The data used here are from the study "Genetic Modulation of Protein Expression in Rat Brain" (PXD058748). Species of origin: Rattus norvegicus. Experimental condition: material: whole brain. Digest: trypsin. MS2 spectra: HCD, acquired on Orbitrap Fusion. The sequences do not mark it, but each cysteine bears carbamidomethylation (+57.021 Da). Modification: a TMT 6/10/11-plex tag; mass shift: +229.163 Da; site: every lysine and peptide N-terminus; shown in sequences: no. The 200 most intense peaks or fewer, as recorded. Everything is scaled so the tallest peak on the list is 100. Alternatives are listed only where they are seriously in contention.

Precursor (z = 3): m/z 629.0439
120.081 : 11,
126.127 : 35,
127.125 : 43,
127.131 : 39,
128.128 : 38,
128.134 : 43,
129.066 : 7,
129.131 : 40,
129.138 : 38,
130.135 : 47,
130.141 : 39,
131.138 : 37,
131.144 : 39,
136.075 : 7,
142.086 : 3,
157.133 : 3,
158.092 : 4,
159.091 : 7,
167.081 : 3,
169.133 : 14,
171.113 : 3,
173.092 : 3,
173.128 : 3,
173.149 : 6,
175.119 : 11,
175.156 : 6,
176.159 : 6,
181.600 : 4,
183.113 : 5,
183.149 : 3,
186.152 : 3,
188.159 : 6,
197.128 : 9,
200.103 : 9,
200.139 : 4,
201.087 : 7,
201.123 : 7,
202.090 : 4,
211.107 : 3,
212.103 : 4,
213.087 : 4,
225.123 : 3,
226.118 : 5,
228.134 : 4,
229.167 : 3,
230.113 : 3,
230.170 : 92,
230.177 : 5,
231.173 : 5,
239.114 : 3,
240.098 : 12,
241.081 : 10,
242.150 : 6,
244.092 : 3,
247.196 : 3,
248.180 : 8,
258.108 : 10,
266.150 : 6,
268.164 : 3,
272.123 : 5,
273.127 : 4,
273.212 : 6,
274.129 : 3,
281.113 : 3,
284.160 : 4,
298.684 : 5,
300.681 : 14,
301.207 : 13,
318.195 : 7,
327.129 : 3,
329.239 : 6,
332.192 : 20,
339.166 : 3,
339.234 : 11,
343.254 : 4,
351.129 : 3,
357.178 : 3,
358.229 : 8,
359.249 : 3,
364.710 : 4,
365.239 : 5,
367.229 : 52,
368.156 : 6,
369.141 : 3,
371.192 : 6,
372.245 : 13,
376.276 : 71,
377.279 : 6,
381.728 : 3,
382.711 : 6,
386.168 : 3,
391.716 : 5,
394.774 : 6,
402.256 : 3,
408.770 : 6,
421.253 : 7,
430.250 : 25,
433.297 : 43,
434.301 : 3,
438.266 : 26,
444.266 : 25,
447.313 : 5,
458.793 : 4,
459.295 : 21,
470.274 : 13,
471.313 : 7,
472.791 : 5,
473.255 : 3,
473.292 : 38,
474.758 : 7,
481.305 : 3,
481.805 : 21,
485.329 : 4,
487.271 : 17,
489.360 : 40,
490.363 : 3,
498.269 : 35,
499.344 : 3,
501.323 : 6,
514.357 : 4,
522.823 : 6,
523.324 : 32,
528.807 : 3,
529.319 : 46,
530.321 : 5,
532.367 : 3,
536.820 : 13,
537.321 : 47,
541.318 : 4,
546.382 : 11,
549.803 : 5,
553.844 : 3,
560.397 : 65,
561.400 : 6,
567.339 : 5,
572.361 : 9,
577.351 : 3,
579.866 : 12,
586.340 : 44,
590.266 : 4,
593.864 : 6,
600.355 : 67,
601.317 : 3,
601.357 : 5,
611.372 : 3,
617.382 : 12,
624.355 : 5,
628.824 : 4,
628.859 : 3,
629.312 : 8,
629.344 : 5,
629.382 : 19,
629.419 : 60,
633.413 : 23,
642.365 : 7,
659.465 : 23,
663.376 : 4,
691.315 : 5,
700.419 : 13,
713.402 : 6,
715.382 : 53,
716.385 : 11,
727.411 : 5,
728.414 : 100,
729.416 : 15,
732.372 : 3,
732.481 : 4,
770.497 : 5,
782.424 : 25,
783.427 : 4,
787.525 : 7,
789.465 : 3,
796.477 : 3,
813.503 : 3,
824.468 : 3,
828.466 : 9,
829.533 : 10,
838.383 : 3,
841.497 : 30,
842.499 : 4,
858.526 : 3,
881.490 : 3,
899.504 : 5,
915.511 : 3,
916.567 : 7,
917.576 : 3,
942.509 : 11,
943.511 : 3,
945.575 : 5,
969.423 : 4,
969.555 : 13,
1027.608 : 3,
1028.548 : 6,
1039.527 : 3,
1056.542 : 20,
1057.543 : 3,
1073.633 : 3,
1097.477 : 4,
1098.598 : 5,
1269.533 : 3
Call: AEVAQLQEQVALK
Est. probability: 99%
Elemental formula: C78[13C]8H147N19[15N]2O25; Calculated monoisotopic mass: 1884.1086 Da; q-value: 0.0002; Precursor neutral mass: 1884.110 Da
Peaks accounted for: b5 = 728.414 | cleaved tag = 230.170 | y1 = 376.276 | b4 = 600.355 | y3 = 560.397 | reporter ion = 130.135 | b3 = 529.319 | reporter ion = 127.125 | reporter ion = 128.134 | y2 = 489.360 | reporter ion = 129.131 | reporter ion = 127.131 | reporter ion = 130.141 | reporter ion = 131.144 | reporter ion = 128.128 | reporter ion = 129.138 | reporter ion = 131.138 | reporter ion = 126.127 | b6 = 841.497 | b2 = 430.250 | y4 = 659.465 | b5 13C = 729.416 | a5 = 700.419 | b7 = 969.555 | b1 = 301.207 | a4 = 572.361 | y5 = 787.525 | y6 = 916.567 | y1 13C = 377.279 | QEQ-H2O internal = 368.156 | a1 = 273.212 | a3 = 501.323 | y3 13C = 561.400 | LQE internal = 371.192 | b4 13C = 601.357 | b8 = 1098.598 | b3 13C = 530.321 | cleaved tag 13C = 231.173 | y5-NH3 = 770.497 | b6 13C = 842.499 | y7-NH3 = 1027.608 | EQV-H2O internal = 339.166 | a6 = 813.503 | y2 13C = 490.363 | EQV internal = 357.178 | QEQ internal = 386.168 | a2 = 402.256 | y6 13C = 917.576 | b6-NH3 = 824.468 | y1-NH3 = 359.249